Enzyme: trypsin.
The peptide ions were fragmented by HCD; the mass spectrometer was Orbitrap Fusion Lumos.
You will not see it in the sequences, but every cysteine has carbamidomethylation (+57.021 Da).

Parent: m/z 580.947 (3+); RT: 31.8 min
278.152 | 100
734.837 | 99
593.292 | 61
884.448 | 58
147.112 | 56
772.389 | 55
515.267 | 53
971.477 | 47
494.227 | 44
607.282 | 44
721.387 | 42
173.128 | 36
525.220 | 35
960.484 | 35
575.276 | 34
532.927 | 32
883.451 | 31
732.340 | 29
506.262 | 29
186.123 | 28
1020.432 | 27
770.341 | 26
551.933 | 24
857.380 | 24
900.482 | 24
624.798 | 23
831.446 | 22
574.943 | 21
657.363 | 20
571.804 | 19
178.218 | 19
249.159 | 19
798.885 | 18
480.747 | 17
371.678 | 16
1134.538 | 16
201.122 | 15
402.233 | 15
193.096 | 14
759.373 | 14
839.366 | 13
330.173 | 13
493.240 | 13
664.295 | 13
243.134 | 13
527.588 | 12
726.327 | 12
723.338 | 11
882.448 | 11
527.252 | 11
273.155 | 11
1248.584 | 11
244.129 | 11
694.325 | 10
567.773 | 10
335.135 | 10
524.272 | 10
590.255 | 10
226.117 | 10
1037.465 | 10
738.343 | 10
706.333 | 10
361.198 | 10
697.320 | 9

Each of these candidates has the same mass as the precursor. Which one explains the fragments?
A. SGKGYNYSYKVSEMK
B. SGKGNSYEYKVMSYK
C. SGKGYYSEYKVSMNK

Select A (SGKGYNYSYKVSEMK). Compare the matched b and y ions: 23 for A, 8 for B and 9 for C.

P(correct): 0.99
Peak identities: 147.11 y1 +K | 278.15 y2 +M | 494.23 y4 +SE | 593.29 y5 +V | 721.39 y6 +K | 361.20 y6²⁺ | 884.45 y7 +Y | 971.48 y8 +S | 1134.54 y9 +Y | 567.77 y9²⁺ | 1248.58 y10 +N | 624.80 y10²⁺ | 706.33 y11²⁺ +Y | 734.84 y12²⁺ +G | 798.89 y13²⁺ +K | 532.93 y13³⁺ | 551.93 y14³⁺ +G | 273.16 b3 +SGK | 330.17 b4 +G | 493.24 b5 +Y | 607.28 b6 +N | 770.34 b7 +Y | 857.38 b8 +S | 1020.43 b9 +Y | 732.34 b13²⁺ | 697.32 y11-H2O²⁺ | 726.33 y12-NH3²⁺ | 590.26 b6-NH3 | 839.37 b8-H2O | 723.34 b13-H2O²⁺ | 574.94 prec-H2O³⁺ | 575.28 prec-NH3³⁺ | 186.12 internal GK | 335.14 internal GYN
Likely also present: SLECLRPGTK, 2+, precursor 580.81. Ions: 201.12 b2 | 402.23 y4 | 759.37 b6 | 831.45 y7 | 960.48 y8